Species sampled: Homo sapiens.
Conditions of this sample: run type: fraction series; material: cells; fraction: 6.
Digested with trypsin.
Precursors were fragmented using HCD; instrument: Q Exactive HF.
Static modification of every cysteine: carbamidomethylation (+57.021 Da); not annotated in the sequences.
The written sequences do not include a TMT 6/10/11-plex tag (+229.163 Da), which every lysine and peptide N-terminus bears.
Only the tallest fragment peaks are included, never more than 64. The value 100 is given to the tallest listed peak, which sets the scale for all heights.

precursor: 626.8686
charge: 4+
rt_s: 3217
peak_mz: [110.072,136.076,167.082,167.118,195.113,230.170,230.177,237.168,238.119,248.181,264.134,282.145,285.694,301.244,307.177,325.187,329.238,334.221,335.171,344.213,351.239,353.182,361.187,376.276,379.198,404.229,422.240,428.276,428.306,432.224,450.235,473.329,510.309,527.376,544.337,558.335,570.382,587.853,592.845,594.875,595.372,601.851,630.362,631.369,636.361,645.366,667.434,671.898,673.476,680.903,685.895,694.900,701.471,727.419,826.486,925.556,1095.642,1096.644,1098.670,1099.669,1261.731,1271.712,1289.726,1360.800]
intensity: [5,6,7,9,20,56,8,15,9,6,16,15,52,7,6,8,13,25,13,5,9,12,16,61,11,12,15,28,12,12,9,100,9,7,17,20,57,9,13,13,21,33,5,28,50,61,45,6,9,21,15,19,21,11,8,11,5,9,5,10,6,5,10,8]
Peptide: NKPGPYSSVPPPSAPPPK
Reliability: high
Could also be: none
Modifications: only the fixed ones
Formula: C108[13C]12H189N24[15N]3O30
Calculated mass: 2503.4407 Da
Bond coverage: 12 of 17
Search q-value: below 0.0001
What each peak is:
| m/z | ion |
|---|---|
| 136.076 | Imm-Y |
| 167.118 | internal PP-CO |
| 195.113 | internal PP |
| 230.170 | tag ion |
| 237.168 | y2++ |
| 264.134 | internal PPS-H2O |
| 282.145 | internal PPS |
| 285.694 | y3++ |
| 334.221 | y4++ |
| 344.213 | b1 |
| 351.239 | b2++ |
| 353.182 | internal PPSA |
| 376.276 | y1 |
| 379.198 | internal PPPS |
| 428.276 | b4++ |
| 450.235 | internal PPPSA |
| 473.329 | y2 |
| 510.309 | y8++ |
| 558.335 | b6++ |
| 570.382 | y3 |
| 592.845 | b7-H2O++ |
| 601.851 | b7++ |
| 636.361 | b8-H2O++ |
| 645.366 | b8++ |
| 667.434 | y4 |
| 673.476 | a2 |
| 685.895 | b9-H2O++ |
| 694.900 | b9++ |
| 701.471 | b2 |
| 1261.731 | a8 |
| 1271.712 | b8-H2O |
| 1289.726 | b8 |